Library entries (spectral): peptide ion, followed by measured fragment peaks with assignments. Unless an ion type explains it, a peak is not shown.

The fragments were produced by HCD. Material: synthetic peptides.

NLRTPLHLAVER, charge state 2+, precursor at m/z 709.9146
110.071[32] [H immonium]
112.087[16] [R-17 immonium]
129.112[6] [R immonium]
157.108[7] [y1-18]
158.092[10] [y1-17]
175.119[100] [y1]
200.139[43] [a2]
228.134[18] [b2]
287.137[6] [y2-17]
304.161[12] [y2]
362.713[8] [y6(2+)]
367.209[10] [b3-17]
384.232[24] [b3]
386.204[6] [y3-17]
416.742[58] [b7(2+)]
467.779[7] [y8(2+)]
473.284[34] [b8(2+)]
474.270[16] [y4]
485.284[9] [b4]
508.801[30] [b9(2+)]
518.303[8] [y9(2+)]
587.350[23] [y5]
667.427[6] [a6]
695.424[28] [b6]
700.920[17] [prec-18(2+)]
701.403[60] [prec-17(2+)]
724.409[18] [y6]
832.484[14] [b7]
934.548[64] [y8]
945.576[7] [b8]
1016.611[6] [b9]
1035.592[36] [y9]
1174.689[12] [y10-17]
1244.728[16] [b11]
ID confidence: very high, 99%

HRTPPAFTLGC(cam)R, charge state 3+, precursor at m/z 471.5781
110.071[24] [H immonium]
112.087[4] [R-17 immonium]
120.081[100] [F immonium]
133.043[7] [C(cam) immonium]
141.102[3] [internal-PA-28]
158.092[7] [y1-17]
169.097[3] [internal-PA]
171.113[3] [internal-LG]
175.119[27] [y1]
187.144[17] [internal-TL-28]
198.109[5] [b3(2+)]
215.139[5] [internal-TL]
218.059[10] [internal-GC(cam)]
221.128[4] [internal-FT-28]
231.112[3] [internal-FT-18]
237.632[5] [b4-18(2+)]
246.637[9] [b4(2+)]
249.123[3] [internal-FT]
272.162[2] [internal-TLG]
277.140[11] [b2-17]
294.167[16] [b2]
295.164[32] [b5(2+)]
318.123[11] [y2-17]
321.677[2] [b6-18(2+)]
330.682[26] [b6(2+)]
331.142[3] [internal-LGC(cam)]
335.148[5] [y2]
367.222[3] [a3]
375.144[19] [y3-17]
377.203[5] [b3-18]
378.189[5] [b3-17]
392.171[73] [y3]
395.214[12] [b3]
404.214[8] [b7(2+)]
445.734[6] [b8-18(2+)]
488.223[8] [y4-17]
505.255[66] [y4]
588.287[3] [y5-18]
589.270[4] [y5-17]
606.302[72] [y5]
632.363[48] [a6]
660.357[64] [b6]
735.365[6] [y6-18]
753.371[31] [y6]
779.431[16] [a7]
806.397[4] [y7-18]
807.422[13] [b7]
824.406[13] [y7]
890.463[8] [b8-18]
921.458[6] [y8]
ID confidence: very high, 99%

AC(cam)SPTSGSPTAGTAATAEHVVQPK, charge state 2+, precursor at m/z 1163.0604
244.163[10] [y2]
372.225[8] [y3]
471.286[6] [y4]
730.279[14] [b8-18]
748.290[20] [b8]
861.430[7] [y18(2+)]
904.954[9] [y19(2+)]
1004.011[46] [y21(2+)]
1041.475[27] [b22(2+)]
1047.525[24] [y22(2+)]
1079.580[10] [y10]
1089.994[7] [b23(2+)]
1150.626[7] [y11]
1154.043[100] [prec-18(2+)]
1308.692[15] [y13]
1418.647[7] [b16]
1577.820[27] [y16]
ID confidence: very high, 99%

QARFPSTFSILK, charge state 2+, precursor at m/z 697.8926
120.081[37] [F immonium]
129.102[100] [y1-18]
130.086[31] [y1-17]
147.113[70] [y1]
201.122[6] [internal-SI]
242.186[13] [y2-18]
260.197[87] [y2]
356.203[9] [b3]
373.281[13] [y3]
385.699[6] [b7-18(2+)]
394.707[5] [b7(2+)]
459.235[15] [b8-18(2+)]
460.311[13] [y4]
468.241[18] [b8(2+)]
502.751[76] [b9-18(2+)]
511.756[44] [b9(2+)]
559.293[18] [b10-18(2+)]
568.302[7] [b10(2+)]
607.382[4] [y5]
687.355[8] [b6]
688.889[45] [prec-18(2+)]
689.386[56] [prec-17(2+)]
770.393[8] [b7-18]
788.404[22] [b7]
892.511[11] [y8]
935.472[18] [b8]
994.512[14] [a9]
1004.494[47] [b9-18]
1022.506[79] [b9]
1039.575[5] [y9]
1107.594[75] [a10]
1117.576[6] [b10-18]
1118.586[7] [b10-18 iso1]
1135.589[79] [b10]
1220.678[27] [a11]
1248.674[38] [b11]
ID confidence: very high, 99%